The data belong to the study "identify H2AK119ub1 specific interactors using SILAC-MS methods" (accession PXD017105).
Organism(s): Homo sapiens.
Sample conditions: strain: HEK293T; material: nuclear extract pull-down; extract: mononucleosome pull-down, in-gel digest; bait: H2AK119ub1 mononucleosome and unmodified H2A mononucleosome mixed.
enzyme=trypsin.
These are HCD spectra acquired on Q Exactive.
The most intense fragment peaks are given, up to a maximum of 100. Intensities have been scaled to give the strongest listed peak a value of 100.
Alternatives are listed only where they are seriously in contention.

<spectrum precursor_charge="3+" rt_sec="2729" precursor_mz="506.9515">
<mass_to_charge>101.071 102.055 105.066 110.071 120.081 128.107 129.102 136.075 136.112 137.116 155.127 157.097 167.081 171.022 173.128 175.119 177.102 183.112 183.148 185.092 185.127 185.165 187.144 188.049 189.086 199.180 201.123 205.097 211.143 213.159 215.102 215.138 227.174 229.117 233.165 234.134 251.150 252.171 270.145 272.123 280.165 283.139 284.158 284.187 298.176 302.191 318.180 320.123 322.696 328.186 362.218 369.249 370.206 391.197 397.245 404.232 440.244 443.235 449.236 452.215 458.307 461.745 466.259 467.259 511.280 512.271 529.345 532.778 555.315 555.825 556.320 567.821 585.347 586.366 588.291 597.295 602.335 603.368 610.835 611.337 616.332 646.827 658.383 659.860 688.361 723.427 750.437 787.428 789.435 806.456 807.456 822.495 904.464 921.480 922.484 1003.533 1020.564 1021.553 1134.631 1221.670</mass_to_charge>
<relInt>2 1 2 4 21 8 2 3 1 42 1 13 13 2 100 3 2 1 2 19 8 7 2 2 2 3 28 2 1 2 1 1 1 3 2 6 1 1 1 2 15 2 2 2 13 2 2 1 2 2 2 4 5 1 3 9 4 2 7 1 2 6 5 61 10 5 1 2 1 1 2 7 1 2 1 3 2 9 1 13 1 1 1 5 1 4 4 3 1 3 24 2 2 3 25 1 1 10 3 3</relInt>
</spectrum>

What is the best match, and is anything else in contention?
SIPSLVDGFK[Label:13C(6)15N(2)]PGQR[Label:13C(6)15N(4)]
Confidence: almost certain

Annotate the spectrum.
185.127 (y1), 157.097 (y2++), 370.206 (y3), 467.259 (y4), 234.134 (y4++), 603.368 (y5), 302.191 (y5++), 750.437 (y6), 807.456 (y7), 404.232 (y7++), 922.484 (y8), 461.745 (y8++), 1021.553 (y9), 511.280 (y9++), 1134.631 (y10), 567.821 (y10++), 1221.670 (y11), 611.337 (y11++), 659.860 (y12++), 440.244 (y12+++), 201.123 (b2), 298.176 (b3), 1003.533 (y9-H2O), 602.335 (y11-H2O++), 183.112 (b2-H2O), 280.165 (b3-H2O), 173.128 (a2), 167.081 (int. PS-H2O), 177.102 (int. GF-CO), 183.148 (int. IP-CO), 185.092 (int. PS), 185.165 (int. LV-CO), 205.097 (int. GF), 211.143 (int. IP), 213.159 (int. LV), 215.102 (int. VD), 272.123 (int. VDG), 283.139 (int. PGQ), 284.187 (int. FK[Label:13C(6)15N(2)]), 320.123 (int. DGF), 328.186 (int. LVD), 397.245 (int. PSLV), 512.271 (int. PSLVD), 101.071 (imm. Q), 120.081 (imm. F)